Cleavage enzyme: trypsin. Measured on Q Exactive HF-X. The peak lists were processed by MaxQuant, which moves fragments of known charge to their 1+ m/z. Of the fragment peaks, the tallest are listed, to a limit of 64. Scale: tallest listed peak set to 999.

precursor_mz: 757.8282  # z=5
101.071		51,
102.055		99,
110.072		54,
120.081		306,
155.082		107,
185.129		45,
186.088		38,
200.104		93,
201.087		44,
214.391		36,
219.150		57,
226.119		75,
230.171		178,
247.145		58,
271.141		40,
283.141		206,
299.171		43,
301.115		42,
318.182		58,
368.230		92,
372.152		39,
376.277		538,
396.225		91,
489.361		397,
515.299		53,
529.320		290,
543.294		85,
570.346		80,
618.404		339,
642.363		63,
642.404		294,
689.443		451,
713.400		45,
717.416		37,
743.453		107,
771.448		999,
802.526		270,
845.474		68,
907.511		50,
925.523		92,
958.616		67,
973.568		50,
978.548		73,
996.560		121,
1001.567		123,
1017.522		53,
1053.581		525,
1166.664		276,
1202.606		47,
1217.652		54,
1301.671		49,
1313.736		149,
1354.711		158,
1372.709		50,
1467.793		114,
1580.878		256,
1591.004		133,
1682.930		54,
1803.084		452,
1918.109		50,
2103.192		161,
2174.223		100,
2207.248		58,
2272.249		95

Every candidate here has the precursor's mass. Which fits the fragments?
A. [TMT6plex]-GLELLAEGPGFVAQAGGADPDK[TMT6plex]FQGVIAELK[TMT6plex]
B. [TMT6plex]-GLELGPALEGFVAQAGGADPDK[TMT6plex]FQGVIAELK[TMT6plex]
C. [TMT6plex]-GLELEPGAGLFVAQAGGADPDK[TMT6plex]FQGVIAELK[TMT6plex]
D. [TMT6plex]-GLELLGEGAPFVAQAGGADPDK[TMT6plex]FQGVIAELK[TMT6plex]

C = [TMT6plex]-GLELEPGAGLFVAQAGGADPDK[TMT6plex]FQGVIAELK[TMT6plex]. In terms of matched b and y ions, the counts are 16 for A, 16 for B, 20 for C and 16 for D.

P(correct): 99%
Peak annotations: [(771.448, "b5"), (376.277, "y1"), (1053.581, "b9"), (1803.084, "y12"), (689.443, "y4"), (489.361, "y2"), (618.404, "y3"), (120.081, "imm(F)"), (642.404, "b4"), (529.320, "b3"), (1166.664, "b10"), (802.526, "y5"), (283.141, "PGAG internal"), (230.171, "intact tag"), (2103.192, "y16"), (1313.736, "b11"), (1591.004, "y10"), (996.560, "b8"), (743.453, "a5"), (155.082, "PG internal"), (2174.223, "y17"), (102.055, "imm(E)"), (200.104, "AQ internal"), (925.523, "b7"), (396.225, "PGAGL internal"), (543.294, "PGAGLF internal"), (570.346, "PDK[TMT6plex] internal"), (226.119, "PGA internal"), (978.548, "b8-H2O"), (845.474, "PDK[TMT6plex]FQ internal"), (958.616, "y7"), (247.145, "FV internal"), (318.182, "GLF internal"), (219.150, "FV-CO internal"), (1682.930, "b15"), (101.071, "imm(Q)"), (1918.109, "y13"), (907.511, "b7-H2O"), (185.129, "IA internal"), (201.087, "AE internal"), (299.171, "VAQ internal"), (301.115, "GGAD internal"), (271.141, "AQA internal"), (186.088, "QG internal"), (717.416, "PDK[TMT6plex]F internal")]